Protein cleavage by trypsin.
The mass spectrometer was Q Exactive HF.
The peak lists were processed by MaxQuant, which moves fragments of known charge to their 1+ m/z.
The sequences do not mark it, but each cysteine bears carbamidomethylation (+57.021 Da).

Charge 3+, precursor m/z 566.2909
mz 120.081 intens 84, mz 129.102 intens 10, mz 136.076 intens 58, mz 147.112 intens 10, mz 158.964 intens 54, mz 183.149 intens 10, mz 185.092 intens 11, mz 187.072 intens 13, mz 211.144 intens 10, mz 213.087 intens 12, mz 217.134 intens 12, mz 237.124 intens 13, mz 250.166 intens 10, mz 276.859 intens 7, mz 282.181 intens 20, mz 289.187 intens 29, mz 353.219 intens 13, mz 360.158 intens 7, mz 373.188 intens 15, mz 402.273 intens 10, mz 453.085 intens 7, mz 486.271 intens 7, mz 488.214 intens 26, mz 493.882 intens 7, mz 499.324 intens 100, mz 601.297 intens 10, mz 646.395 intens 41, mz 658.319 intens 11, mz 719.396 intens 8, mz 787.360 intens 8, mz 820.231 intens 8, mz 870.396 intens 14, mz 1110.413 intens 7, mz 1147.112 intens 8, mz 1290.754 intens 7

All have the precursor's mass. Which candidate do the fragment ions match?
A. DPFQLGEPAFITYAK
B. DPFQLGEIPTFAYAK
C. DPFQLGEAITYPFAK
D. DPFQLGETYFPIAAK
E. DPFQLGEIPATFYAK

Answer: D (DPFQLGETYFPIAAK). Matched b and y fragment ions: 7 for A, 7 for B, 7 for C, 12 for D and 7 for E.

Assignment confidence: 99%
Interpreted peaks:
499.324	y5
120.081	imm(F)
136.076	imm(Y)
646.395	y6
289.187	y3
488.214	b4
282.181	int PIA
373.188	int PFQ
870.396	b8-H2O
353.219	int PIAA
187.072	int GE
213.087	b2
658.319	b6
185.092	a2
250.166	y5 2+
402.273	y4
601.297	b5
183.149	int PI-CO
129.102	y1-H2O
147.112	y1
211.144	int PI
787.360	b7
486.271	int PFQL
360.158	b3